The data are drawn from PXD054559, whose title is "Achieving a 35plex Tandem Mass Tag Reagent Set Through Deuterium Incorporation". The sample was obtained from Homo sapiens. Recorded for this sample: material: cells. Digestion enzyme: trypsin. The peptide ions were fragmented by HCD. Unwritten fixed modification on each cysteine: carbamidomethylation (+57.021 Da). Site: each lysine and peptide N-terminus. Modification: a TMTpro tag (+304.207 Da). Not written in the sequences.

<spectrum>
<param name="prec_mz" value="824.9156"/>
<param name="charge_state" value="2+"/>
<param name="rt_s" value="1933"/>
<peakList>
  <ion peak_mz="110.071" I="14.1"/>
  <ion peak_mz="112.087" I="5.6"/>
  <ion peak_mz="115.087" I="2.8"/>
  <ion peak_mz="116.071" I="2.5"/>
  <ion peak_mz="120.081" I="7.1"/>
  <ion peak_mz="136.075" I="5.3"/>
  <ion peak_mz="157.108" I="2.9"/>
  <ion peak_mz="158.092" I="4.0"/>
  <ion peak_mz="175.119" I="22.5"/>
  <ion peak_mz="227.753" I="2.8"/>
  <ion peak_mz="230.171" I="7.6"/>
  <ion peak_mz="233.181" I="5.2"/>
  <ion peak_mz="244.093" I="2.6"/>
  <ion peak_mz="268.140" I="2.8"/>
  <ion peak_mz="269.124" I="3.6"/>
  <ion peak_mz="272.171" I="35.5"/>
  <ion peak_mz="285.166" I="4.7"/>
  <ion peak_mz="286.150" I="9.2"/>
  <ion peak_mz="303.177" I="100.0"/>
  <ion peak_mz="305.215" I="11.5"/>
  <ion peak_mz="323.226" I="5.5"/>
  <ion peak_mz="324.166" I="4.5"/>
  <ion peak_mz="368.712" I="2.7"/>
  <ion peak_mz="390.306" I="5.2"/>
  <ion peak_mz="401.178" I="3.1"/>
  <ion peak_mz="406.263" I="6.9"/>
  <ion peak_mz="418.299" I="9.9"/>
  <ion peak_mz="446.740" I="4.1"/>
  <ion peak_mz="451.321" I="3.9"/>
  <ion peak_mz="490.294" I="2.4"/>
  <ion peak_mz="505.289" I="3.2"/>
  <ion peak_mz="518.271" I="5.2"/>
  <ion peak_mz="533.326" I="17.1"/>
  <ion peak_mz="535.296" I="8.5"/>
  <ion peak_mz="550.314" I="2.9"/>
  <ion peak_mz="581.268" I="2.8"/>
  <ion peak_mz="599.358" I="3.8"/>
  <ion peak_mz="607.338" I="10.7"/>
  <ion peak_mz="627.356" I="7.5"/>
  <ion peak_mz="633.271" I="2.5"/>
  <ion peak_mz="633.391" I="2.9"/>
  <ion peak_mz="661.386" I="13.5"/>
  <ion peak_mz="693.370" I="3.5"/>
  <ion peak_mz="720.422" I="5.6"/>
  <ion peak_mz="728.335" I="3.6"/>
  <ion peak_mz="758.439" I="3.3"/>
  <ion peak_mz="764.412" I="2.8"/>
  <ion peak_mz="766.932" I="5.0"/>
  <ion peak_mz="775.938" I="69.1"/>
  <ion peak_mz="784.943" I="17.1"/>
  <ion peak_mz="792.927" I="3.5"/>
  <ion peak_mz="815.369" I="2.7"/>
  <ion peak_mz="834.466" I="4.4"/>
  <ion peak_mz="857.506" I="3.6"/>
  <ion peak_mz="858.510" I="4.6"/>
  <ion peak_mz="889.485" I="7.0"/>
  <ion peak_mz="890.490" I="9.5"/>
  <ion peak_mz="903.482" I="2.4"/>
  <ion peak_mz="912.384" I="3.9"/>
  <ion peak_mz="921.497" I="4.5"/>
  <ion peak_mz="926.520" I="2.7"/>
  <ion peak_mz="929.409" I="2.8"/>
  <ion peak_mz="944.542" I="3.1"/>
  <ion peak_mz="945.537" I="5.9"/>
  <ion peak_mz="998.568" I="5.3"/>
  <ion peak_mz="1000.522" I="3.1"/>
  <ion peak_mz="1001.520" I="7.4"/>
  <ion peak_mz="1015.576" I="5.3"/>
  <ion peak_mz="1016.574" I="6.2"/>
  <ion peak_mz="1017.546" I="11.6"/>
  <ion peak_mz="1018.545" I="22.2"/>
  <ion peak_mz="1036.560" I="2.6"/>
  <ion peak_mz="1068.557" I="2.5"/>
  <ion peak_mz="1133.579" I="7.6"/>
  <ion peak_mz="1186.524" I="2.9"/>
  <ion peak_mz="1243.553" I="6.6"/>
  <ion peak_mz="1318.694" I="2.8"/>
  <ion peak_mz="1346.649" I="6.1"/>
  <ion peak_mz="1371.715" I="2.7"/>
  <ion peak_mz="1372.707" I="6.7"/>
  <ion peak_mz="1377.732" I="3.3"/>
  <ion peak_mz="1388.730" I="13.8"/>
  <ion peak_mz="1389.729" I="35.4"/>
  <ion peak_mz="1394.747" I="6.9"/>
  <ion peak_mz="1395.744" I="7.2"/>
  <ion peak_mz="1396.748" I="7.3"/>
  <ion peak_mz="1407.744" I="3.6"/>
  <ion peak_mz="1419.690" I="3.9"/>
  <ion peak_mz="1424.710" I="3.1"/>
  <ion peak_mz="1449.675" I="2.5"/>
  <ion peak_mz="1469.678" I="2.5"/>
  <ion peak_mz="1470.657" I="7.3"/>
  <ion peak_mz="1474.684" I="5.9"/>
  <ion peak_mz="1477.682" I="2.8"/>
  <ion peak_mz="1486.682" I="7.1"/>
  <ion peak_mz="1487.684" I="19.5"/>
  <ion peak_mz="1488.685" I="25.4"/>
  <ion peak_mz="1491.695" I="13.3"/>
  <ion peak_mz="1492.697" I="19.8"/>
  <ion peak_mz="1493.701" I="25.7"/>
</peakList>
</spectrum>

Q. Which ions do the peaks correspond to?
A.
175.119 y1
303.177 y2
581.268 y4
728.335 y5
815.369 y6
929.409 y7
1243.553 y11
406.263 b1
550.314 b3
607.338 b4
720.422 b5
834.466 b6
921.497 b7
1068.557 b8
1346.649 b10
157.108 y1-H2O
158.092 y1-NH3
285.166 y2-H2O
286.150 y2-NH3
401.178 y3-NH3
912.384 y7-NH3
903.482 b7-H2O
112.087 immonium R-NH3
120.081 immonium F
136.075 immonium Y
305.215 cleaved tag

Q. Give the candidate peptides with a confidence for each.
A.
- TGSGLNSFYDQR: confident

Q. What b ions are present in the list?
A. b1, b3, b4, b5, b6, b7, b8 and b10.